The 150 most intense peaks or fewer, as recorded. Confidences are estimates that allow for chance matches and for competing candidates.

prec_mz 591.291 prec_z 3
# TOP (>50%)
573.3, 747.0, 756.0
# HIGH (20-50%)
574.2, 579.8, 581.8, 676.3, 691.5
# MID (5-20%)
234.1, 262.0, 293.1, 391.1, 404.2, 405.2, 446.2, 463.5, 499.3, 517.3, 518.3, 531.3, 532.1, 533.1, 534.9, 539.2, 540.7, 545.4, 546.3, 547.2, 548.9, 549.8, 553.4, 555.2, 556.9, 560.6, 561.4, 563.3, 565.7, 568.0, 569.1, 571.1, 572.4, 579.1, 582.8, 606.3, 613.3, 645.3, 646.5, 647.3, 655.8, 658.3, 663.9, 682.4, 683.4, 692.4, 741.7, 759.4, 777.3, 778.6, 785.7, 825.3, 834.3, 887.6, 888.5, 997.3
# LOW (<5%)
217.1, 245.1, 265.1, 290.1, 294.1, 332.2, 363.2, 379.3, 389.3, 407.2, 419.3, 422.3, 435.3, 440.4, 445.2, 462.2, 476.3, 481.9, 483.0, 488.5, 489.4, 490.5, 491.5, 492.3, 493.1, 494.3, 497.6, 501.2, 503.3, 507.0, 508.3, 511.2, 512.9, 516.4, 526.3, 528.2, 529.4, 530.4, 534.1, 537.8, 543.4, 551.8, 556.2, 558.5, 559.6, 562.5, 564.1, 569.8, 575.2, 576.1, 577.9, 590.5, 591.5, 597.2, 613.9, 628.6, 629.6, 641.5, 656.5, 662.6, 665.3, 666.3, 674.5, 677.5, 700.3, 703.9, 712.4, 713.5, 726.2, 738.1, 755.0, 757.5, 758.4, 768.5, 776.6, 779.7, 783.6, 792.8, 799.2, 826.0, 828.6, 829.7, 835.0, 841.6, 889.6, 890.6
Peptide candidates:
1) NFEAVLDHAVETGVDR: 99%
Mods: none
Molecular formula: C76H118N22O27
Share of listed intensity explained: 33%
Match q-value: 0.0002
Organism: Haloferax volcanii
Order not shown by the fragments: N1-F2, D7-A9, D15-R16
Peaks accounted for: 234.1 (a2) | 262.0 (b2) | 290.1 (y2) | 389.3 (y3) | 391.1 (b3) | 446.2 (y4) | 462.2 (b4) | 499.3 (b9(2+)) | 547.2 (y5) | 549.8 (y10(2+)) | 606.3 (y11(2+)) | 655.8 (y12(2+)) | 663.9 (b12(2+)) | 676.3 (y6) | 677.5 (y6 13C) | 682.4 (y13-18(2+)) | 691.5 (y13(2+)) | 747.0 (y14-18(2+)) | 756.0 (y14(2+))

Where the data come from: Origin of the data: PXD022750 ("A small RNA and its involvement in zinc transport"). The biological source of the sample is Haloferax volcanii. Conditions of this sample: strain: H66; genotype: wild type; material: cells; extract: cytosolic fraction; medium: Hv-Ca medium with uracil; time: exponential phase (OD650 0.6-0.74). Digestion was done with trypsin. Instrument: LTQ Orbitrap Velos, CID. MS2 resolution: low (0.5 m/z tolerance).